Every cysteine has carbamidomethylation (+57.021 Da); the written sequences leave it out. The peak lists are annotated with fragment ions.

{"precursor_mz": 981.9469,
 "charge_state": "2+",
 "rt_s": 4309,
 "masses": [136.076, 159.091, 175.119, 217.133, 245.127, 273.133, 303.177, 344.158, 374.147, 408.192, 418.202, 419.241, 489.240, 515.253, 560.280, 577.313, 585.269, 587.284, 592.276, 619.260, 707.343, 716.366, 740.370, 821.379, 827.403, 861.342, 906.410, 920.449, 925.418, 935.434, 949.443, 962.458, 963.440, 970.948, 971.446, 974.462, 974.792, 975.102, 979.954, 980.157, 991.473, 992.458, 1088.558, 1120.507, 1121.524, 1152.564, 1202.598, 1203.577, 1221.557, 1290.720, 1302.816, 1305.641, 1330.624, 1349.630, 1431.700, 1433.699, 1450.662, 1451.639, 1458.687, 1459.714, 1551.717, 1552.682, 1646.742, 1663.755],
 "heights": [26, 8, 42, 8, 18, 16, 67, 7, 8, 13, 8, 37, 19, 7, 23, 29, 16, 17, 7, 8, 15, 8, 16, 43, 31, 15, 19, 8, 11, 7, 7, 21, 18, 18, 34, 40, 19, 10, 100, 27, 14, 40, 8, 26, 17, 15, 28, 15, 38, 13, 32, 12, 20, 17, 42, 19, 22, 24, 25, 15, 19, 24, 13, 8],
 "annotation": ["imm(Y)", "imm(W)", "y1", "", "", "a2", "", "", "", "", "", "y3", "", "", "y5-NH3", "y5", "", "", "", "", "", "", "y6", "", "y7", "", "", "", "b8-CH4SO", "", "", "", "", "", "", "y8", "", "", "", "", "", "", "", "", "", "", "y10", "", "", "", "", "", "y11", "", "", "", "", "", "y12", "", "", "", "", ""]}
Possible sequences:
- NWGM(ox)QQDLFSYSAPFR (uncertain)
- NW(ox)GMQQDLFSYSAPFR (uncertain)
The peaks do not settle the modification site.
Protein match: Phycobiliprotein ApcE (apcE, Q55544)
Position in protein: 410-425
Taxon: Synechocystis sp.
Observed mass: 1961.879 Da

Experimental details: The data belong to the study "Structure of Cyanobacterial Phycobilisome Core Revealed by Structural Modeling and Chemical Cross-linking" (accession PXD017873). Sample from Synechocystis sp. PCC 6803 substr. GT-S. Sample details: treatment: BS3 chemical cross-linking. The proteins were cleaved with trypsin. These spectra were measured on Q Exactive HF.